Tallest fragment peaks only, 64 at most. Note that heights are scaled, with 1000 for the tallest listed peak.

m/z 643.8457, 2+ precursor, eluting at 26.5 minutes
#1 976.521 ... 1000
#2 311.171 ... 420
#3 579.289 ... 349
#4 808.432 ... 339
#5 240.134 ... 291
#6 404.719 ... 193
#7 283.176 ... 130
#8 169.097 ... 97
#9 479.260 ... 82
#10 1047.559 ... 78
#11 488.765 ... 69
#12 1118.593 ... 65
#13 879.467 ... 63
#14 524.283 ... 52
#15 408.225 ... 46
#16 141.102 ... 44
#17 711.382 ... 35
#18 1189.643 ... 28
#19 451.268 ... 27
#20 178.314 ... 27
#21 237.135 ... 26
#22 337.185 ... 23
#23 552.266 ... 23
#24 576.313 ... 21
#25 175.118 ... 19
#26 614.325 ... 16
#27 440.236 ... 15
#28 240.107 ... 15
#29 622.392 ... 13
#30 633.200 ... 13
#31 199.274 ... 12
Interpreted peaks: y1 +R (175.118) | y6 (614.325) | y7 +P (711.382) | y8 +P (808.432) | y8++ (404.719) | y9 +A (879.467) | y9++ (440.236) | y10 +P (976.521) | y10++ (488.765) | y11 +A (1047.559) | y11++ (524.283) | y12 +A (1118.593) | y13 +A (1189.643) | b2 +PA (169.097) | b3 +A (240.134) | b4 +A (311.171) | b5 +P (408.225) | b6 +A (479.260) | b7 +P (576.313) | a2 (141.102) | a4 (283.176) | a6 (451.268) | internal-APAP (337.185)
Best candidate: PAAAPAPPPSSAPR
Reliability: firm
Modifications: none; Monoisotopic mass: 1285.6779 Da; Precursor mass error: -0.8 ppm; Bonds covered: 9 of 13; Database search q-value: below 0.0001; Measured neutral mass: 1285.677 Da; Order not fixed by the main ion series: P9-P13

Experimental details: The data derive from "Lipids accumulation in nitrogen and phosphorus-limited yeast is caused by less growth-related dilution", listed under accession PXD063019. Species listed for the study: Yarrowia lipolytica and Rhodotorula toruloides. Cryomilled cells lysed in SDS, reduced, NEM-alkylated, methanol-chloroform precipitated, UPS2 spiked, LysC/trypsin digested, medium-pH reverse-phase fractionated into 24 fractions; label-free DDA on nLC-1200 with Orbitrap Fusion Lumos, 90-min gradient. The sample: strain: IFO0880; material: cells; method: label-free data-dependent acquisition, Orbitrap Fusion Lumos. Digestion of the proteins employed trypsin. For these spectra the fragmentation method was HCD.